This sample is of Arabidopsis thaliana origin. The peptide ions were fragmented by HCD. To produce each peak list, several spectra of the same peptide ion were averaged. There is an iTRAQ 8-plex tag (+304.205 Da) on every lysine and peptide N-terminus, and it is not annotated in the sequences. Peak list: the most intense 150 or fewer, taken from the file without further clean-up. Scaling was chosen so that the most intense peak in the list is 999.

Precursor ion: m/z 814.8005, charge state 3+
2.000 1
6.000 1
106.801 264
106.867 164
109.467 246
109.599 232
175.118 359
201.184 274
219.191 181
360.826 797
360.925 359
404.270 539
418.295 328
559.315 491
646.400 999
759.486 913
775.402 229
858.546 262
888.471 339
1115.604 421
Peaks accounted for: y1 = 175.118 | y5 = 559.315 | y7 = 775.402 | y8 = 888.471 | y11 = 1115.604 | b1 = 418.295 | b3 = 646.400 | b4 = 759.486 | b5 = 858.546
Possible peptides:
1. LDILVNNAGIGGIITDAEALR	probable
PTMs: only the fixed ones
Elemental formula: C100[13C]7H184N29[15N]O34
Calculated mass: 2441.3796 Da
Protein: (+)-neomenthol dehydrogenase (SDR1, Q9M2E2)
Position in protein: 88-108
Species: Arabidopsis thaliana
Order not fixed by the main ion series: D2-I3, N6-I10, G11-I13, T15-D16, A17-L20